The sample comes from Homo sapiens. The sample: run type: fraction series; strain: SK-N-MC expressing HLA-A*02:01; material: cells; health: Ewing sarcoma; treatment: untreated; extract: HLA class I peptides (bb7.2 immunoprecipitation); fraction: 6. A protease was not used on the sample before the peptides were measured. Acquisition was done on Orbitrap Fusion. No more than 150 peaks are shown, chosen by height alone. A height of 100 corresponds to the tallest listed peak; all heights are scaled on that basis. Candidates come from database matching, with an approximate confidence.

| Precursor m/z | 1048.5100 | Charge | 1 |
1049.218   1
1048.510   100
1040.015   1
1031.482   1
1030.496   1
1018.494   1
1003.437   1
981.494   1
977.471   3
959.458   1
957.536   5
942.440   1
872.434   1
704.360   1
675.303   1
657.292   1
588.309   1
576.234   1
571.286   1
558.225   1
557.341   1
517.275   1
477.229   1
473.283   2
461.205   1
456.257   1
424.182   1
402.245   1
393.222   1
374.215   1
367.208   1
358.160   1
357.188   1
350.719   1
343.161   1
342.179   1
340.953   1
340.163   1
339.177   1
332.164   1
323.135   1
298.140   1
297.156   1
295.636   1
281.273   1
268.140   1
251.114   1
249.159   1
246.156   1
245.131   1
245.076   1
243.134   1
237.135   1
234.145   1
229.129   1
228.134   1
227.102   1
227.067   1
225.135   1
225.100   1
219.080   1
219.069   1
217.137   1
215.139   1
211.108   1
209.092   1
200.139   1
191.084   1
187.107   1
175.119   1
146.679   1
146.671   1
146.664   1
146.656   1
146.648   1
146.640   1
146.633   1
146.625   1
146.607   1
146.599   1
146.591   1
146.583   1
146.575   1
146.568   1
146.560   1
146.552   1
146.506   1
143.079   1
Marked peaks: a2 191.08 | b2 219.08 | y2 246.16 | b3 332.16 | int. DVQ 343.16 | int. LED 358.16 | y3 374.22 | y4-NH3 456.26 | b4 461.21 | y4 473.28 | b5-H2O 558.23 | y5-NH3 571.29 | b5 576.23 | y5 588.31 | b6-H2O 657.29 | b6 675.30 | b8-NH3 942.44 | b8 959.46 | precursor-H2O 1030.50 | precursor-NH3 1031.48 | precursor 1048.51
Peptide call: SMLEDVQRA [0.99]
Molecular formula: C42H73N13O16S
Calculated monoisotopic mass: 1047.5019 Da
Precursor error: +0.8 ppm
Bonds covered: 7 of 8
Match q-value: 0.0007
Protein: RNA-binding protein 28 (RBM28, Q9NW13)
Species: Homo sapiens
Precursor neutral mass: 1047.503 Da
Order taken from the database: S1-M2